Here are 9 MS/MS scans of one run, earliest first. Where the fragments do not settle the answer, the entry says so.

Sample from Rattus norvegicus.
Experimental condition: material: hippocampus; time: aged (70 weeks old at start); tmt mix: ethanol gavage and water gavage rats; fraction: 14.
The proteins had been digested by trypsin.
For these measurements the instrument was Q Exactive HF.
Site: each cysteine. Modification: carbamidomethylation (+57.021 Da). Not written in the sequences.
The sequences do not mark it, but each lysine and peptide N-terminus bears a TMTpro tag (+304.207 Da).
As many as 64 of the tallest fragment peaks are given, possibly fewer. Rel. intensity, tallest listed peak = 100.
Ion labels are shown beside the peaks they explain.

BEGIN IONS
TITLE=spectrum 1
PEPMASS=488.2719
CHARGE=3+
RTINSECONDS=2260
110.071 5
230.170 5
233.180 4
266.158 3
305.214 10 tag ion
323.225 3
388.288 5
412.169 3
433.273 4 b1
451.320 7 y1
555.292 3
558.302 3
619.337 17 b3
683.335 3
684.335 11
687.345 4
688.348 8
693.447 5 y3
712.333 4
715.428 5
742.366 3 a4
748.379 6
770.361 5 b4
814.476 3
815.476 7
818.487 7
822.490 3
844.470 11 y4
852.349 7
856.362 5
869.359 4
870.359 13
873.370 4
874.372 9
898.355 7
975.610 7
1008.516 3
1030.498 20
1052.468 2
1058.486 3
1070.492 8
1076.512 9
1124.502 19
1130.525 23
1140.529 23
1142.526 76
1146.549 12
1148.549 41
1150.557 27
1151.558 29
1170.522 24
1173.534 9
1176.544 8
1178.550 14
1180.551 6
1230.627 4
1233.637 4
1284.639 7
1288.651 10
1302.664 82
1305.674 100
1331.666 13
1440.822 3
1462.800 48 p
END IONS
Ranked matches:
1. QADEIEK with a sodium ion in place of a proton (+21.982 Da); the site is not settled 40%

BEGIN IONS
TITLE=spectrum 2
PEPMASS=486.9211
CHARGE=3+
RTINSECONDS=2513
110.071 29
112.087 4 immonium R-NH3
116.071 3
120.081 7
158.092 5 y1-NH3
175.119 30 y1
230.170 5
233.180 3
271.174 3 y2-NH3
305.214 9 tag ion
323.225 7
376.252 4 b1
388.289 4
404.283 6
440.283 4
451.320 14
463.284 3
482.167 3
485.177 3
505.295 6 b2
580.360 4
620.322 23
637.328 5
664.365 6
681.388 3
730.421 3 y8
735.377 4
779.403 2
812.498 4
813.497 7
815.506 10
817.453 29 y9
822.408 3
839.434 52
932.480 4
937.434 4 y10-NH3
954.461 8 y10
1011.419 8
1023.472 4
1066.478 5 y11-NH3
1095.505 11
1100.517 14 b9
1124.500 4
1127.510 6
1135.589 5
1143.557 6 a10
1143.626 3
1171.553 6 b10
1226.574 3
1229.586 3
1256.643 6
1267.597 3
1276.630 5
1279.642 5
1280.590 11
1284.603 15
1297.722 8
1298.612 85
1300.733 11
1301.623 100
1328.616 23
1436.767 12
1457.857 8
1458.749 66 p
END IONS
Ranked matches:
1. AEDSGGSLGALR, carrying a sodium ion in place of a proton (+21.982 Da) at an undetermined site 90%
From protein: RAS protein activator like 1 (Rasal1, D3ZHY9) | Protein positions: 239-250

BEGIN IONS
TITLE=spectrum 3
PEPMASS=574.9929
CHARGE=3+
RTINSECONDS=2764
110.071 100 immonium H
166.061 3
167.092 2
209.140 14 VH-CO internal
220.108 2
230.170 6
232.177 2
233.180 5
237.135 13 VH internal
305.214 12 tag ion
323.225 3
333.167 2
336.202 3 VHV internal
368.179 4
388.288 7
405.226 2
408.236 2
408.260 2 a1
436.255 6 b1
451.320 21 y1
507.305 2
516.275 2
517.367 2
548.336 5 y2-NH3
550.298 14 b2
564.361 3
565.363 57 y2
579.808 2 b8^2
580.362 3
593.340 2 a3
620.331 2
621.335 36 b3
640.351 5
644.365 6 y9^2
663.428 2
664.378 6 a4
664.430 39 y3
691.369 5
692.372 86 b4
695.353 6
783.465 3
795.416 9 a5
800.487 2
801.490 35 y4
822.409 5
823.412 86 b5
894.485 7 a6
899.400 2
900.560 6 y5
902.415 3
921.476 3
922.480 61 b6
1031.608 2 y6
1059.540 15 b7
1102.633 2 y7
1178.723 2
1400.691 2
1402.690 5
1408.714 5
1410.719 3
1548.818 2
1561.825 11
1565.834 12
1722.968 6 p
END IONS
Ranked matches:
1. MNAAMVHVNK 99%
Chemical formula: C62[13C]14H129N17[15N]4O19S2 | Explained intensity: 83% | Bonds covered: 9 of 9 | From protein: Reticulon-3 (Rtn3, Q6RJR6) | Protein positions: 839-848 | Cleavage: one end was not made by the enzyme | Order not fixed by the main ion series: none

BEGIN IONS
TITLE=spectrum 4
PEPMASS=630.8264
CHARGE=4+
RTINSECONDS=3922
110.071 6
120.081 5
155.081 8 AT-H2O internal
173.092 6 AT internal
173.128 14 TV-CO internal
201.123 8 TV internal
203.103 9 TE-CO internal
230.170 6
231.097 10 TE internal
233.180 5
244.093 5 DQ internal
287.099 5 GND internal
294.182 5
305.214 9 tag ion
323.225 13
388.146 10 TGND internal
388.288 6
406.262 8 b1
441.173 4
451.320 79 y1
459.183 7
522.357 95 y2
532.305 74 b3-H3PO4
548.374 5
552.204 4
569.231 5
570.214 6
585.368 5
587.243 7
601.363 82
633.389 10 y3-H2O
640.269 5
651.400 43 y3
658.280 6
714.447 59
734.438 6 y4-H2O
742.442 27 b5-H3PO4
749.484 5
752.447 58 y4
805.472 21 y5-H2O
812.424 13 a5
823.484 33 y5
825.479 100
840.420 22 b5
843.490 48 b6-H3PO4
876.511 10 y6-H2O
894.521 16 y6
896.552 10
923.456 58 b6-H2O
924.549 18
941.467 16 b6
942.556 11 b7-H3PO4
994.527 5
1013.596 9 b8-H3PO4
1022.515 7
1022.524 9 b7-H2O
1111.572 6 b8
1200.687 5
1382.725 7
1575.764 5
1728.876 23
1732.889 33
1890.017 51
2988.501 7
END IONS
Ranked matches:
1. TGS[Phospho]PLTVATGNDQAATEAK 98%
Chemical formula: C91[13C]14H177N24[15N]4O40P | Explained intensity: 59% | Bonds covered: 10 of 18 | Order not fixed by the main ion series: G2-L5, V7-A8, T9-Q13

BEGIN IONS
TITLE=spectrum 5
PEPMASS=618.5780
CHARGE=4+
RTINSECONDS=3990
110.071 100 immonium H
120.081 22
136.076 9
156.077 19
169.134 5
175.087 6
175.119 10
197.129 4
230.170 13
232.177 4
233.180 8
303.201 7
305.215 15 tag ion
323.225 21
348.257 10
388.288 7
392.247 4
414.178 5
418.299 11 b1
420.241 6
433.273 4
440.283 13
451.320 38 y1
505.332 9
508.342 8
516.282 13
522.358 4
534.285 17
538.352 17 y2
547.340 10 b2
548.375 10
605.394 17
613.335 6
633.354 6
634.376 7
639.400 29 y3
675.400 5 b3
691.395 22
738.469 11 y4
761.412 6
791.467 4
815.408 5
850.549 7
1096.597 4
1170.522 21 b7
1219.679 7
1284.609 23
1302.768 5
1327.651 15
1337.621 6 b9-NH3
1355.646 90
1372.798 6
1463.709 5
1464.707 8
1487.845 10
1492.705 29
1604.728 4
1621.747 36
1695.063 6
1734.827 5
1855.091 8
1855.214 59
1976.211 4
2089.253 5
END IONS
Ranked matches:
1. LEQENDDLAHELVTSK and a sodium ion in place of a proton (+21.982 Da), position not fixed by the fragments 90%

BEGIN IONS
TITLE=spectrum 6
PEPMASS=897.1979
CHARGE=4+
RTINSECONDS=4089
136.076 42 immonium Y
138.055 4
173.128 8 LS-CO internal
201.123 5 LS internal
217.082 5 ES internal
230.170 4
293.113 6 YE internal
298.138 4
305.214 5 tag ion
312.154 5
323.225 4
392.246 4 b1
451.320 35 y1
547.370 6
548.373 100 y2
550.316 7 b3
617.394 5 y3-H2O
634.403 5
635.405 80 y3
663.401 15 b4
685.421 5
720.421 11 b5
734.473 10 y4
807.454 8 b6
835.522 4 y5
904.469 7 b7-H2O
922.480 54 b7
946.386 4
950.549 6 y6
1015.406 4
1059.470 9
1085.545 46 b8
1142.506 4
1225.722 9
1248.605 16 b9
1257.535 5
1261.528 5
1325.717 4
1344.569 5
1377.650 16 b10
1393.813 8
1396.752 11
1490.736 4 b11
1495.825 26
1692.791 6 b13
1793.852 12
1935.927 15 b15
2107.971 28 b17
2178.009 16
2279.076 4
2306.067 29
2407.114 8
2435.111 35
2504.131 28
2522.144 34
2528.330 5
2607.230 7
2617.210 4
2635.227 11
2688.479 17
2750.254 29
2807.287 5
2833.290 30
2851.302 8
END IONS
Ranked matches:
1. STGLGSDYYELSDSRGN[Deamidated]AQESLDTVSPK 80%
2. STGLGSDYYELSDSRGNAQ[Deamidated]ESLDTVSPK 5%
From protein: Microtubule-associated protein 2 (Map2, P15146) | Protein positions: 585-612

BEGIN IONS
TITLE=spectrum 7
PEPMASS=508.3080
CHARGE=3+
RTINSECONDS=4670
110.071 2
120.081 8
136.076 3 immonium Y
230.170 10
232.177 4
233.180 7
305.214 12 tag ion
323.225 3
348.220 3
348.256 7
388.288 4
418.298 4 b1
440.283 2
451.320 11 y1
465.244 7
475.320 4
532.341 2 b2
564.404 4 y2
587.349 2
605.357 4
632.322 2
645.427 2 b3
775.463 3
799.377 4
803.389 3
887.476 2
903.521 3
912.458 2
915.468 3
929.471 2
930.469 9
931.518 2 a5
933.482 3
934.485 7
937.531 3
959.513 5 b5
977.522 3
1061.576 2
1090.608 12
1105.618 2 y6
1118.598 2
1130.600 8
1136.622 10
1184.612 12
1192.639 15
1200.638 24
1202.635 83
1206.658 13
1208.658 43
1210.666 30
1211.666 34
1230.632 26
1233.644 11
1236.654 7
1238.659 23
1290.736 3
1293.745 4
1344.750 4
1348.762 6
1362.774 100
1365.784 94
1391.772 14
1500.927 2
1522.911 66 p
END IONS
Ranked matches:
1. LNLYELK with a sodium ion in place of a proton (+21.982 Da); the site is not settled 40%

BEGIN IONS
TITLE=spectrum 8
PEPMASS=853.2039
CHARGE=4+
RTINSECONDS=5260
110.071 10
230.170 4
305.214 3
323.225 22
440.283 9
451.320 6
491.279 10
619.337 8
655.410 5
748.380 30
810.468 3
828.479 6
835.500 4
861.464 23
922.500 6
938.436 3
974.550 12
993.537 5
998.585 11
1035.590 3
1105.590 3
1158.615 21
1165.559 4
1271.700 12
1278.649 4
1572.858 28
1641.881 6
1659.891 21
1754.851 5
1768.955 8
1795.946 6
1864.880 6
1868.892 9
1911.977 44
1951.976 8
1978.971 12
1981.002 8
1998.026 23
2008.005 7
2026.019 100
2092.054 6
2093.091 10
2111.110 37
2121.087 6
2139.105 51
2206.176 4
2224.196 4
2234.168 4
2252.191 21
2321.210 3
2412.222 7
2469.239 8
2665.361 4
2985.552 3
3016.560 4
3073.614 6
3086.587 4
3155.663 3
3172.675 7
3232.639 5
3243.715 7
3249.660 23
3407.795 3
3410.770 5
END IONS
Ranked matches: no peptide assigned

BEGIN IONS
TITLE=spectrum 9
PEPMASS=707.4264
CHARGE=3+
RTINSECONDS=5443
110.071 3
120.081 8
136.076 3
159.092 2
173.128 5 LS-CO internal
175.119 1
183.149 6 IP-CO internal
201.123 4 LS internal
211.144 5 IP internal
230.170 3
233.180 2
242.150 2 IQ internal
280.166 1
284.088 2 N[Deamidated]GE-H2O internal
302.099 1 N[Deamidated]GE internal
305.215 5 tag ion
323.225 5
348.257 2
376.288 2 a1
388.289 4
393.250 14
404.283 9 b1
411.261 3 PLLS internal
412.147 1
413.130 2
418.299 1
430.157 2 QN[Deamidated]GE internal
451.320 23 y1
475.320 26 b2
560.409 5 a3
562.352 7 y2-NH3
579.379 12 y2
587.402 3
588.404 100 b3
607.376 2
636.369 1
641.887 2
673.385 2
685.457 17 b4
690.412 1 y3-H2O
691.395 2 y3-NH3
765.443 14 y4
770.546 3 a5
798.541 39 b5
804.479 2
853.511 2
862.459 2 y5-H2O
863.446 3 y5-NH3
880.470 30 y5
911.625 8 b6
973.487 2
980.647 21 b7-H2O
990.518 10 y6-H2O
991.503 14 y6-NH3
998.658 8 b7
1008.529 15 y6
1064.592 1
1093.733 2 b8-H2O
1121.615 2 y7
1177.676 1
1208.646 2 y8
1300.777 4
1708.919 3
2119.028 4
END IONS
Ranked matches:
1. VAIPLLSIQN[Deamidated]GEQK as its M+1 isotope 90%
Chemical formula: C83[13C]14H165N19[15N]4O28 | Explained intensity: 83% | Bonds covered: 12 of 13 | From protein: Multiple C2 and transmembrane domain-containing protein 1 (Mctp1, D4ABL6) | Protein positions: 654-667 | Order not fixed by the main ion series: G11-E12